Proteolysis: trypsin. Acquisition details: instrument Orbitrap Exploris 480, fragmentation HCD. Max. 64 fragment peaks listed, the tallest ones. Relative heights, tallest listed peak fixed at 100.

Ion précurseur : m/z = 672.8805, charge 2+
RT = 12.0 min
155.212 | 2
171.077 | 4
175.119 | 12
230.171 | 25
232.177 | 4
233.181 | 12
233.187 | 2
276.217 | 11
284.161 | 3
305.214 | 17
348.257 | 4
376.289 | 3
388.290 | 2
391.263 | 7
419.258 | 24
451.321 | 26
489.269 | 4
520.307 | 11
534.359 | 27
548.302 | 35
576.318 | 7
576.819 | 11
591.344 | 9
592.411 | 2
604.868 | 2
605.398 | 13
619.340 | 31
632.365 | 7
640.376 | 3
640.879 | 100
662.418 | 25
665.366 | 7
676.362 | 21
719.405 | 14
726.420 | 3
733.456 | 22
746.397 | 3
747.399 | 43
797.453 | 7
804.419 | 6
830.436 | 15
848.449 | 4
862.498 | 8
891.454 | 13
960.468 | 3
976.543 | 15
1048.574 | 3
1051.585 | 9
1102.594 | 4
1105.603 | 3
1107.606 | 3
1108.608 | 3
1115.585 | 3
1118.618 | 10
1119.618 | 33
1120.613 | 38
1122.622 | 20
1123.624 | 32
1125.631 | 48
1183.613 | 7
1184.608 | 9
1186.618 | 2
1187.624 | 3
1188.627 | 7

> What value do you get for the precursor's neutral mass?
First m/z − 1.00728, then × 2: 1343.746 Da.

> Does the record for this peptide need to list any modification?
Yes, report a TMTpro tag on the N-terminus, oxidation on M6 and a TMTpro tag on K7.

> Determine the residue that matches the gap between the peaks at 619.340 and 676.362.
Observed difference: 57.022. Matching residue: glycine (G). Residue mass: 57.021.

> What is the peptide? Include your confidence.
(+304.21)-NEAGAM(+15.99)K(+304.21) - 0.99

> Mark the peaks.
451.32 (y1), 726.42 (y4), 797.45 (y5), 419.26 (b1), 548.30 (b2), 619.34 (b3), 676.36 (b4), 747.40 (b5), 534.36 (y2-64), 605.40 (y3-64), 662.42 (y4-64), 733.46 (y5-64), 862.50 (y6-64), 830.44 (b6-64), 391.26 (a1), 520.31 (a2), 591.34 (a3), 719.41 (a5), 640.88 (p-64^2+), 305.21 (tag ion)

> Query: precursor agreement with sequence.
A theoretical m/z of 672.8755 puts the error at +7.4 ppm.

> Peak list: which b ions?
b1, b2, b3, b4 and b5.

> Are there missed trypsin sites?
No site was missed.